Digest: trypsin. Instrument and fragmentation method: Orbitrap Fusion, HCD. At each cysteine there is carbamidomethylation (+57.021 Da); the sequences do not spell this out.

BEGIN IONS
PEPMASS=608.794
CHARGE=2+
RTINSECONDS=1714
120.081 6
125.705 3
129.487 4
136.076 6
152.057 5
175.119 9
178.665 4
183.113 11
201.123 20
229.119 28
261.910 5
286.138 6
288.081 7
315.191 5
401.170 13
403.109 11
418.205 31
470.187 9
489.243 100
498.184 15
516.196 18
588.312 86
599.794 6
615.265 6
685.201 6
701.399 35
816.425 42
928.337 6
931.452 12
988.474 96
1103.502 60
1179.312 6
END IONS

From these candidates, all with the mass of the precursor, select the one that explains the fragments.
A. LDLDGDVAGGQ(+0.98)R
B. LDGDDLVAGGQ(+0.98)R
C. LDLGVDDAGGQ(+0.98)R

Answer: B
Counting the matched b and y ions gives 7 for A, 13 for B and 6 for C.

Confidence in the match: 95%
Peak assignments:
  175.119 y1 +R
  418.205 y4 +GGQ(+0.98)
  489.243 y5 +A
  588.312 y6 +V
  701.399 y7 +L
  816.425 y8 +D
  931.452 y9 +D
  988.474 y10 +G
  1103.502 y11 +D
  229.119 b2 +LD
  286.138 b3 +G
  401.170 b4 +D
  516.196 b5 +D
  498.184 b5-H2O
  201.123 a2
  599.794 prec-H2O++
  403.109 DGDD internal